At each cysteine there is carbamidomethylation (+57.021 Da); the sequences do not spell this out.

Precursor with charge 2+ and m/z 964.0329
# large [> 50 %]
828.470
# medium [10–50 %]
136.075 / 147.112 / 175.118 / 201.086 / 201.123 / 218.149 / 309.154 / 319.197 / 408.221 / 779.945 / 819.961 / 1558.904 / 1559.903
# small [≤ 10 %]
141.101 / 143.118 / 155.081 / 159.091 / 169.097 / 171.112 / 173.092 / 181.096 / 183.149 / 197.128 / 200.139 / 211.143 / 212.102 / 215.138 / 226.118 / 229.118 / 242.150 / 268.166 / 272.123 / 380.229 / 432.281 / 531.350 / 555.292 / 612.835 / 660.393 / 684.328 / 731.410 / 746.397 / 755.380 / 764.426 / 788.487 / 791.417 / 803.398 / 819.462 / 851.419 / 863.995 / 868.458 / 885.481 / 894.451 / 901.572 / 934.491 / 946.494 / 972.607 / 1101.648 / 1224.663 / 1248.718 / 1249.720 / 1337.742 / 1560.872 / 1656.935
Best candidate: EAAPPNVFEALKEVLTAK - 0.99
Share of listed intensity explained: 65%
Bonds covered: 14 of 17
Species: Phaeodactylum tricornutum
Stretches of unproven order: E1-A2, P5-V7
Fragment matches: 141.101: int AP-CO | 147.112: y1 | 169.097: int AP | 173.092: a2 | 197.128: int LT-H2O | 200.139: y2-H2O | 201.086: b2 | 201.123: y2-NH3 | 212.102: int PN | 215.138: int LT | 218.149: y2 | 229.118: int EV | 272.123: b3 | 309.154: int PPN | 319.197: y3 | 408.221: int PPNV | 432.281: y4 | 531.350: y5 | 555.292: int PPNVF | 660.393: y6 | 779.945: y14++ | 788.487: y7 | 819.462: y15-H2O++ | 819.961: y15-NH3++ | 828.470: y15++ | 863.995: y16++ | 901.572: y8 | 972.607: y9 | 1101.648: y10 | 1248.718: y11 | 1249.720: y11 13C

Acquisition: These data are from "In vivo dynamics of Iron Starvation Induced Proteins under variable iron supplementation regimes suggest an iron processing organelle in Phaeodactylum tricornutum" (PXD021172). The sample was obtained from Phaeodactylum tricornutum. Experimental condition: material: cells. The peptides result from digestion with trypsin. Instrument | Q Exactive Plus.